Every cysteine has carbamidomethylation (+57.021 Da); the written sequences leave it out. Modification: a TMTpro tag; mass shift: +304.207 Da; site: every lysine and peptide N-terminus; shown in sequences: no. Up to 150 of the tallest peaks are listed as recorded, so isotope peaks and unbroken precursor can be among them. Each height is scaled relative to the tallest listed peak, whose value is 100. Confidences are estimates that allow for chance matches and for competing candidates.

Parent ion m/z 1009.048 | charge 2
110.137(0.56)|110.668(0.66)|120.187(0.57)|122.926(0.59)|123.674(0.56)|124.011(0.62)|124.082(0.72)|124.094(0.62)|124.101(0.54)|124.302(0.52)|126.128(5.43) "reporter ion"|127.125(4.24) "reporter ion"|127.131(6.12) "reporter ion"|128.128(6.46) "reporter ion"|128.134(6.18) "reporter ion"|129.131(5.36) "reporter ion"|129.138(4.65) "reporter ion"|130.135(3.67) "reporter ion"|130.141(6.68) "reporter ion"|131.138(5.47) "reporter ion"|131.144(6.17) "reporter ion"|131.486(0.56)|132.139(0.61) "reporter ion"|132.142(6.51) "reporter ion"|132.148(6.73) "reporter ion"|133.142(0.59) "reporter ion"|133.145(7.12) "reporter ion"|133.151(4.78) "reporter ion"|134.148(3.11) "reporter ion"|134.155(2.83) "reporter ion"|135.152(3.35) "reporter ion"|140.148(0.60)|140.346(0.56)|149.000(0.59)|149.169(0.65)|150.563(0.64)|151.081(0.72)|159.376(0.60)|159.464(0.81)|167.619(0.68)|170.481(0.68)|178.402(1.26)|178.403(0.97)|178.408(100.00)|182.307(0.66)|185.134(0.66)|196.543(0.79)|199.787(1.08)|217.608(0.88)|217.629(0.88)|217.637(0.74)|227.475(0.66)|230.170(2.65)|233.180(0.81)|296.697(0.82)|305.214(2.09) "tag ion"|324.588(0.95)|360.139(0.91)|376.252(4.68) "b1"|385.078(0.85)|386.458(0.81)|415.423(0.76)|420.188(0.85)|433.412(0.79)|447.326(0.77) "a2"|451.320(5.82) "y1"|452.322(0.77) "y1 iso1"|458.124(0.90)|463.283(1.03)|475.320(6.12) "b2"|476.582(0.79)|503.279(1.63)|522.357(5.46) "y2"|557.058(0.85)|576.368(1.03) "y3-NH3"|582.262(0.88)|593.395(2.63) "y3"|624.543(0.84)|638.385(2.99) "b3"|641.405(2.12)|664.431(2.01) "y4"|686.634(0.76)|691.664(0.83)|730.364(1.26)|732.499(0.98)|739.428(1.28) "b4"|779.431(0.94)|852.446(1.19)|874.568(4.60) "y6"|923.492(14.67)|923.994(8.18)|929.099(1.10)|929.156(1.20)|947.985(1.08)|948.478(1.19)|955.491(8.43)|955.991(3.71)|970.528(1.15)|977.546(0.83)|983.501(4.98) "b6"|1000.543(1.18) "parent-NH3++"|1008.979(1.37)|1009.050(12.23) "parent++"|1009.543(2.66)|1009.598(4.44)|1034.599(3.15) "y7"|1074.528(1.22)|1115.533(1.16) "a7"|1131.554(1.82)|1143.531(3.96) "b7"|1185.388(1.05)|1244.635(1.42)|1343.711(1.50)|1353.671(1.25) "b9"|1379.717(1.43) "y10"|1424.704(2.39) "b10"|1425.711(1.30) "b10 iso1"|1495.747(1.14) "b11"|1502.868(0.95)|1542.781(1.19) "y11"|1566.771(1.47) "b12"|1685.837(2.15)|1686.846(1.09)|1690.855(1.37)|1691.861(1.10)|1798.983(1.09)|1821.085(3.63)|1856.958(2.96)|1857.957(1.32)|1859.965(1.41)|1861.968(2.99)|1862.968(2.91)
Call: AVYTQ[Deamidated]DCPLAAAK
Confidence: 95%
PTMs: deamidation on Q5 | Elemental formula: C77[13C]14H147N17[15N]4O27S | Theoretical neutral mass: 2016.0847 Da | Protein match: Alanine--tRNA ligase, cytoplasmic (AARS1, P49588) | Position in protein: 665-677 | Taxon: Homo sapiens | Stretches of unproven order: Q5-D6, P8-L9

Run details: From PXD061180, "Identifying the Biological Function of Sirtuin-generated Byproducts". Sample origin: Homo sapiens. Recorded for this sample: strain: HCT116; material: cell lysate; extract: soluble fraction after 48-58 °C heat gradient; multiplexed treatments: water control, O-acetyl-ADP-ribose, ADP-ribose, nicotinamide, NAD, AMP (1 mM each). enzyme=trypsin. Setup: Orbitrap Fusion Lumos, HCD.